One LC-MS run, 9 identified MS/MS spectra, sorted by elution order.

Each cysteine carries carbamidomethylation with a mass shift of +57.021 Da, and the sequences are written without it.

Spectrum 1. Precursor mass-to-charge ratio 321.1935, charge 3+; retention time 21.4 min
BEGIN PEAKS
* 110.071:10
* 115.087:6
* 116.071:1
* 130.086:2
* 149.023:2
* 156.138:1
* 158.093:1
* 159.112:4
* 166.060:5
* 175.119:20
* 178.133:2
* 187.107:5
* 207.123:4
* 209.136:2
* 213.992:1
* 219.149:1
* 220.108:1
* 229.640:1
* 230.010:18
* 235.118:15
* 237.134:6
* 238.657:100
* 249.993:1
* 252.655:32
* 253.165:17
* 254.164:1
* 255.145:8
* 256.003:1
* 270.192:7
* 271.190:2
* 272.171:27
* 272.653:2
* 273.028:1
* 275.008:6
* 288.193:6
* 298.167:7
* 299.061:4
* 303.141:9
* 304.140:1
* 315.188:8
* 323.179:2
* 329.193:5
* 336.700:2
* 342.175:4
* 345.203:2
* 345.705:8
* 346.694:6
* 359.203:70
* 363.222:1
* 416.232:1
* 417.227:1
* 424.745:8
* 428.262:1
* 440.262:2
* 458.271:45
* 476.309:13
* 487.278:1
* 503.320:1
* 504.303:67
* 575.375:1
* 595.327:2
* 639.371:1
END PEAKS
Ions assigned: 110.071 (imm H); 158.093 (y1-NH3); 159.112 (int VS-CO); 175.119 (y1); 187.107 (int VS); 207.123 (int PH-CO); 229.640 (y4 2+); 235.118 (int PH); 237.134 (int HV); 252.655 (b4 2+); 253.165 (b2-NH3); 255.145 (y2-NH3); 270.192 (b2); 272.171 (y2); 298.167 (y5 2+); 315.188 (prec-H2O 3+); 336.700 (b6-H2O 2+); 342.175 (y3-NH3); 345.705 (b6 2+); 346.694 (y6 2+); 359.203 (y3); 416.232 (y7-NH3 2+); 424.745 (y7 2+); 440.262 (y4-H2O); 458.271 (y4); 476.309 (a4); 487.278 (b4-NH3); 504.303 (b4); 595.327 (y5)
Candidates:
  LRPHVSPR	firm
Protein match: Transcription factor RelB (RELB, Q01201)
Stretches of unproven order: none

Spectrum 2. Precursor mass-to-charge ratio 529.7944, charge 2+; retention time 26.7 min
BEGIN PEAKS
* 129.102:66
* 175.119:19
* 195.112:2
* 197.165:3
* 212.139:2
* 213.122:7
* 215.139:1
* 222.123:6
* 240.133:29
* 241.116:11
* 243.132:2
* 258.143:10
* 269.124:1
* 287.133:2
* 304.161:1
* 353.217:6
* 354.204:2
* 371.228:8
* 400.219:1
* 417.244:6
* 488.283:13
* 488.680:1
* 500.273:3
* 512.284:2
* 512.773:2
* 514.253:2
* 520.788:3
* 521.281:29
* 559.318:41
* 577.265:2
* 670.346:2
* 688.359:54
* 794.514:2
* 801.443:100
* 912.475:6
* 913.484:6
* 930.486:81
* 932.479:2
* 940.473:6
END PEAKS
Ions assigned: 175.119 (y1); 215.139 (int EI-CO); 240.133 (b2-H2O); 241.116 (b2-NH3); 243.132 (int EI); 258.143 (b2); 287.133 (y2-NH3); 304.161 (y2); 353.217 (b3-H2O); 354.204 (b3-NH3); 371.228 (b3); 400.219 (y3-NH3); 417.244 (y3); 488.283 (y4); 500.273 (b4); 520.788 (prec-H2O 2+); 521.281 (prec-NH3 2+); 559.318 (y5); 670.346 (y6-H2O); 688.359 (y6); 801.443 (y7); 912.475 (y8-H2O); 913.484 (y8-H2O isotope); 930.486 (y8)
Candidates:
  KEIEAAIER	firm
Protein match: Transcription factor RelB (RELB, Q01201)
Stretches of unproven order: none

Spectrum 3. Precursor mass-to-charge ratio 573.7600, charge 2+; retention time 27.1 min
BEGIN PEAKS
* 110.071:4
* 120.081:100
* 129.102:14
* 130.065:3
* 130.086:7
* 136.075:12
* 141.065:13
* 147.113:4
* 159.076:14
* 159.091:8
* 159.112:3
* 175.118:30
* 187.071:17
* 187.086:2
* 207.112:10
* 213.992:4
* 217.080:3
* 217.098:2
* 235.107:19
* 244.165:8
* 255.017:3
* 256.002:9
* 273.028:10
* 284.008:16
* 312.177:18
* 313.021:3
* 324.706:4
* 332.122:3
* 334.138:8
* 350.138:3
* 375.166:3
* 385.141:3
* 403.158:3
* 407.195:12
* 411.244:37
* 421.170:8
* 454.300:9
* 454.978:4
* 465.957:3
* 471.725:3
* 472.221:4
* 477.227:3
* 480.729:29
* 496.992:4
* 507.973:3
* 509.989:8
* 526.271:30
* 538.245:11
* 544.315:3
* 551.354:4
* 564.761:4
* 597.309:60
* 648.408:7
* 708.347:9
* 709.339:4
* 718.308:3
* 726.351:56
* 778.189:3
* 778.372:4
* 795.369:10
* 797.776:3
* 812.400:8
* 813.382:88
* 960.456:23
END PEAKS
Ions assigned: 110.071 (imm H); 120.081 (imm F); 159.076 (a2); 175.118 (y1); 187.071 (b2); 207.112 (int FS-CO); 217.080 (int SQ[+0.9840]); 217.098 (int FS-H2O); 235.107 (int FS); 312.177 (y2); 334.138 (b3); 403.158 (b4-H2O); 407.195 (y7 2+); 411.244 (y3); 421.170 (b4); 471.725 (y8-H2O 2+); 480.729 (y8 2+); 526.271 (y4); 538.245 (y9 2+); 564.761 (prec-H2O 2+); 597.309 (y5); 726.351 (y6); 795.369 (y7-H2O); 813.382 (y7); 960.456 (y8)
Candidates:
  ADFSQ[+0.9840]ADVHR	firm
Protein match: Transcription factor RelB (RELB, Q01201)
Stretches of unproven order: none

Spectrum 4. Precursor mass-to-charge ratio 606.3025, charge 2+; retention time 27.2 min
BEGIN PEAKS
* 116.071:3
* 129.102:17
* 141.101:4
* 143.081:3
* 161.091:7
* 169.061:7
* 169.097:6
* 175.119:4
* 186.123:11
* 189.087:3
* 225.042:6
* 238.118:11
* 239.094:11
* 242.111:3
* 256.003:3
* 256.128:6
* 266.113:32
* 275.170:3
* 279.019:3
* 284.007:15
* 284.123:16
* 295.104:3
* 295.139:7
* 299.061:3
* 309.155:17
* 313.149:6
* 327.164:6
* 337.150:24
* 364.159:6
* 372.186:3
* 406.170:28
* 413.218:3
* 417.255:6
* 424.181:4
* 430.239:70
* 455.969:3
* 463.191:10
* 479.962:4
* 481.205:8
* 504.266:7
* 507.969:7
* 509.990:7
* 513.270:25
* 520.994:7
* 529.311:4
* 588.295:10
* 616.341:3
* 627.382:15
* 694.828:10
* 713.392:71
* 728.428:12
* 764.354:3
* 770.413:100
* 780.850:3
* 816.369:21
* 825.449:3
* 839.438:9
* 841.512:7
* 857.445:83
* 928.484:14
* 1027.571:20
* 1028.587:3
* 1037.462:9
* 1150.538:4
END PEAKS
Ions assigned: 141.101 (int PA-CO); 169.061 (b2-H2O); 169.097 (int PA); 175.119 (y1); 242.111 (int SGP); 256.128 (a3); 266.113 (b3-H2O); 284.123 (b3); 313.149 (int GPAS); 337.150 (b4-H2O); 424.181 (b5-H2O); 430.239 (y4); 481.205 (b6-H2O); 504.266 (y11-H2O 2+); 513.270 (y11 2+); 529.311 (y5); 616.341 (y6); 713.392 (y7); 764.354 (b9-H2O); 770.413 (y8); 839.438 (y9-H2O); 857.445 (y9); 928.484 (y10)
Candidates:
  [+42.0106]-SGPASGPSVPTGR	firm
Protein match: Transcription factor RelB (RELB, Q01201)
Stretches of unproven order: S1-G2, P10-G12

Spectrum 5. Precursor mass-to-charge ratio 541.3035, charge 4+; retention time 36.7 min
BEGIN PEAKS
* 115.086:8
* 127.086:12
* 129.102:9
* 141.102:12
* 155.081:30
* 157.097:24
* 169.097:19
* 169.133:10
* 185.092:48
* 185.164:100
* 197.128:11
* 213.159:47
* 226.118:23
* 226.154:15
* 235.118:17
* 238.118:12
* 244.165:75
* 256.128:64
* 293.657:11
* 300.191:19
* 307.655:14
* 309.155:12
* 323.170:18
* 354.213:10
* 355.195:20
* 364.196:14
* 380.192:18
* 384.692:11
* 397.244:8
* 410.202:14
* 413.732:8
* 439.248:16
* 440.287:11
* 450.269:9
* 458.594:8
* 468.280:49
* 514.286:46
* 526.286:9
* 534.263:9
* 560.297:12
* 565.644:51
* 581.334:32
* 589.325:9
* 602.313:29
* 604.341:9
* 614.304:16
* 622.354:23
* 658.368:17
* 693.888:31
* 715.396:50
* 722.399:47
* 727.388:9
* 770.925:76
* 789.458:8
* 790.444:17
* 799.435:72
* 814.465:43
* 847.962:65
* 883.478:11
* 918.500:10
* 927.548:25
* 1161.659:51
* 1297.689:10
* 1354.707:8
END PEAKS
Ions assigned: 127.086 (int PG-CO); 129.102 (y1-H2O); 141.102 (int PA-CO); 155.081 (int PG); 157.097 (int SP-CO); 169.097 (int PA); 185.092 (int SP); 185.164 (a2); 213.159 (b2); 226.118 (int PQ); 226.154 (y2-H2O); 235.118 (int PH); 238.118 (int SPA-H2O); 244.165 (y2); 256.128 (int SPA); 300.191 (b3); 309.155 (int PGPG); 323.170 (int PQP); 354.213 (y3-H2O); 355.195 (y3-NH3); 380.192 (int PGPQ); 397.244 (b4); 440.287 (a5); 450.269 (b5-H2O); 468.280 (b5); 514.286 (y14 3+); 534.263 (int PGPGPQ); 565.644 (y16 3+); 581.334 (y10 2+); 589.325 (y17 3+); 602.313 (y5); 604.341 (b7-H2O); 614.304 (int PGPQPH); 622.354 (b7); 693.888 (y12 2+); 715.396 (y6); 722.399 (y13 2+); 770.925 (y14 2+); 799.435 (y15 2+); 814.465 (y7); 847.962 (y16 2+); 883.478 (y17 2+); 927.548 (y8); 1161.659 (y10)
Candidates:
  LVSPAPGPGPQPHLVITEQPK	firm
Protein match: Transcription factor RelB (RELB, Q01201)
Stretches of unproven order: L1-V2, P10-Q11, P12-H13, T17-Q19, P20-K21

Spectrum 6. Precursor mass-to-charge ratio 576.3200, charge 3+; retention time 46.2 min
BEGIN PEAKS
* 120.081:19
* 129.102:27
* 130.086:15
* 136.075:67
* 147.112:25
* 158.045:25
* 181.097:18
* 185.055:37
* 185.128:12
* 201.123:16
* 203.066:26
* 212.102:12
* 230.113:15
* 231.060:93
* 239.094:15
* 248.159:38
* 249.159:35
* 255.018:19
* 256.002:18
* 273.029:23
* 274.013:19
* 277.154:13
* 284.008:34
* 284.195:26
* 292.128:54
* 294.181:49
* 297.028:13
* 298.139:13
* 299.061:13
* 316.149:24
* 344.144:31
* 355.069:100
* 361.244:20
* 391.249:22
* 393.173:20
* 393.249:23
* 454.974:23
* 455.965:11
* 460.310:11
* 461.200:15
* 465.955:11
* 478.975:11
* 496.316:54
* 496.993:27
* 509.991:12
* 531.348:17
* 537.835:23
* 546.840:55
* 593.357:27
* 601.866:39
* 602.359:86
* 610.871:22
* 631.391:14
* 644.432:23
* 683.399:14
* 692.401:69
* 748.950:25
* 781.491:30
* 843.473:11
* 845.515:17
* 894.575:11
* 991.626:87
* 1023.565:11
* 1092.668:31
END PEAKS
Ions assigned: 129.102 (y1-H2O); 130.086 (y1-NH3); 136.075 (imm Y); 147.112 (y1); 185.128 (int LA); 203.066 (a2); 212.102 (int QT-H2O); 230.113 (int QT); 231.060 (b2); 248.159 (y2); 249.159 (int LY-CO); 277.154 (int LY); 284.195 (int LAV); 292.128 (int YQ); 316.149 (a3); 344.144 (b3); 361.244 (y3); 391.249 (y7 2+); 393.173 (int YQT); 460.310 (y4); 496.316 (y9 2+); 531.348 (y5); 537.835 (y10-H2O 2+); 546.840 (y10 2+); 601.866 (y11-H2O 2+); 602.359 (y11-NH3 2+); 610.871 (y11 2+); 631.391 (int PLHLAV); 644.432 (y6); 683.399 (y12-H2O 2+); 692.401 (y12 2+); 748.950 (y13 2+); 781.491 (y7); 894.575 (y8); 991.626 (y9); 1092.668 (y10)
Candidates:
  N[+0.9840]DLYQTPLHLAVITK	good
Protein match: Nuclear factor NF-kappa-B p105 subunit (NFKB1, P19838)
Stretches of unproven order: N1-D2

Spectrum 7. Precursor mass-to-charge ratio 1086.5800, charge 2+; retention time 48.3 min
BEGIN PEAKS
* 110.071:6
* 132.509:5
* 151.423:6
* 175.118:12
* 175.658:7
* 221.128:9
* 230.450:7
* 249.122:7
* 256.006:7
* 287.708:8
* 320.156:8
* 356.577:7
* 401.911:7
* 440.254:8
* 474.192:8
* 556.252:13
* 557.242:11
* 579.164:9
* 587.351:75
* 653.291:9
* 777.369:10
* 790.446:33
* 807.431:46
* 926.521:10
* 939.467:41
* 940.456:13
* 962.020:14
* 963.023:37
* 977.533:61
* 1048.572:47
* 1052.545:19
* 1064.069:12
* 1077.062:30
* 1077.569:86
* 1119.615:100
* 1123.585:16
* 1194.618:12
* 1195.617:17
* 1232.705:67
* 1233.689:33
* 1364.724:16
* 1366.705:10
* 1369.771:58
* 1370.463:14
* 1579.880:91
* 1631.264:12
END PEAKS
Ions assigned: 110.071 (imm H); 175.118 (y1); 221.128 (a2); 249.122 (b2); 320.156 (b3); 474.192 (b5-NH3); 587.351 (y5); 790.446 (y15 2+); 807.431 (y7); 939.467 (b9); 962.020 (y19 2+); 977.533 (y9); 1048.572 (y10); 1052.545 (b10); 1077.062 (prec-H2O 2+); 1077.569 (prec-NH3 2+); 1119.615 (y11); 1123.585 (b11); 1194.618 (b12); 1195.617 (b12 isotope); 1232.705 (y12); 1364.724 (b14); 1579.880 (y15)
Candidates:
  TFAGNTPLHLAAGLGYPTLTR as its M+1 isotope	good
Protein match: Nuclear factor NF-kappa-B p100 subunit (NFKB2, Q00653)
Stretches of unproven order: T1-F2, G4-T6, P7-H9, G13-L14, G15-Y16, P17-T20

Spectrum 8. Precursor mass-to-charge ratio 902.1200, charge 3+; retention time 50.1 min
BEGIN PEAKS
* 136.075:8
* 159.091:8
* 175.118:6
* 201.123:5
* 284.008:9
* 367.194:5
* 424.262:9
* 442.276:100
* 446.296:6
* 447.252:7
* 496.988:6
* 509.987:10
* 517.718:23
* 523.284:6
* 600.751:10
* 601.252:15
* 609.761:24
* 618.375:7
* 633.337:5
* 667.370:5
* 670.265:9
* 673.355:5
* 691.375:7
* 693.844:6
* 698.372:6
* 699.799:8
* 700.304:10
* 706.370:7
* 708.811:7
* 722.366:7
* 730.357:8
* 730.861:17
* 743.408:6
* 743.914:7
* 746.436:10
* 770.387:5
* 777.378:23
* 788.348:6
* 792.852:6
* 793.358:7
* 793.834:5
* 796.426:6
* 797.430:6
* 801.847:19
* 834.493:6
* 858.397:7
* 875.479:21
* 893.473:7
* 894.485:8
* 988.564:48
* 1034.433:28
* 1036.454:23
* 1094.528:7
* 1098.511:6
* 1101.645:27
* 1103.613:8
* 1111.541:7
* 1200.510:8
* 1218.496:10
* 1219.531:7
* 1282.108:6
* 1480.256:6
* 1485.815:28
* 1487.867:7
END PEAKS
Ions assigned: 159.091 (imm W); 201.123 (int SL); 446.296 (y4); 517.718 (b9 2+); 600.751 (b11-H2O 2+); 601.252 (b11-NH3 2+); 609.761 (b11 2+); 618.375 (y6); 699.799 (b13-H2O 2+); 700.304 (b13-NH3 2+); 708.811 (b13 2+); 743.408 (y13 2+); 743.914 (y13 2+ isotope); 746.436 (y7); 792.852 (b14-H2O 2+); 793.358 (b14-H2O 2+ isotope); 801.847 (b14 2+); 858.397 (b15 2+); 875.479 (y8); 988.564 (y9); 1034.433 (b9); 1101.645 (y10); 1200.510 (b11-H2O); 1218.496 (b11); 1485.815 (y13)
Candidates:
  TQEHAHSENPSPTWILEQTASLVK as its M+1 isotope	good
Protein match: Protein YAE1 homolog (YAE1, Q9NRH1)
Stretches of unproven order: T1-N9, P10-S11, P12-T13, T19-A20, S21-K24

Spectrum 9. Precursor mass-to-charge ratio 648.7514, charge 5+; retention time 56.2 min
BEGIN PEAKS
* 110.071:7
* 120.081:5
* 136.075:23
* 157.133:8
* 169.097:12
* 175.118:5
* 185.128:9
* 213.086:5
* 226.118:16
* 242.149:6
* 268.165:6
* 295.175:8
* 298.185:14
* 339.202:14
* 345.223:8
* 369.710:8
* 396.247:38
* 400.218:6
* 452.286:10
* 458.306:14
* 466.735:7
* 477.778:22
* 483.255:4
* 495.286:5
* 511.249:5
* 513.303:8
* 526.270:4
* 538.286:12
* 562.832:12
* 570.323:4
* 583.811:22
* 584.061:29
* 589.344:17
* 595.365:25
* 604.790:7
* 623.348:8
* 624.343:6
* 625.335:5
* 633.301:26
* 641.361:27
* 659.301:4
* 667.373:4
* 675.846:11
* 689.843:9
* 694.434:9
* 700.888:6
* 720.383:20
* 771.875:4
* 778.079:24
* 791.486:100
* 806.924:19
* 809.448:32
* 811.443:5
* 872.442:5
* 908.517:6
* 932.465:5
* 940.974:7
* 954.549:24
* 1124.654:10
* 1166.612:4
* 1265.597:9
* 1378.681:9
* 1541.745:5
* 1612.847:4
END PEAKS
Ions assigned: 110.071 (imm H); 120.081 (imm F); 136.075 (imm Y); 157.133 (a2); 169.097 (int AP); 175.118 (y1); 185.128 (b2); 213.086 (int PD); 226.118 (int PQ); 242.149 (int LQ); 268.165 (int PAV); 298.185 (y5 2+); 339.202 (int PQL); 345.223 (y3); 396.247 (y7 2+); 452.286 (int PQLL); 458.306 (y4); 477.778 (y8 2+); 495.286 (b5-H2O); 513.303 (b5); 538.286 (y14 3+); 562.832 (y10 2+); 570.323 (b6); 589.344 (int PQLLH); 595.365 (y5); 623.348 (b7-H2O); 641.361 (b7); 659.301 (int PDFEGL); 694.434 (y6); 700.888 (y12 2+); 720.383 (int PQLLHM); 778.079 (y20 3+); 791.486 (y7); 806.924 (y14 2+); 809.448 (b9); 872.442 (y15 2+); 908.517 (b10); 932.465 (y16-NH3 2+); 940.974 (y16 2+); 954.549 (y8); 1124.654 (y10); 1166.612 (y20 2+); 1612.847 (y14)
Candidates:
  ALLQSGAPAVPQLLHMPDFEGLYPVHLAVR	firm
Protein match: Nuclear factor NF-kappa-B p100 subunit (NFKB2, Q00653)
Stretches of unproven order: A1-L2, L3-S5, P8-A9, P11-L14, P17-D18, F19-E20, G21-L22, A28-V29

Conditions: The biological material was derived from Homo sapiens. Digestion of the proteins employed trypsin. The spectra were recorded with HCD fragmentation.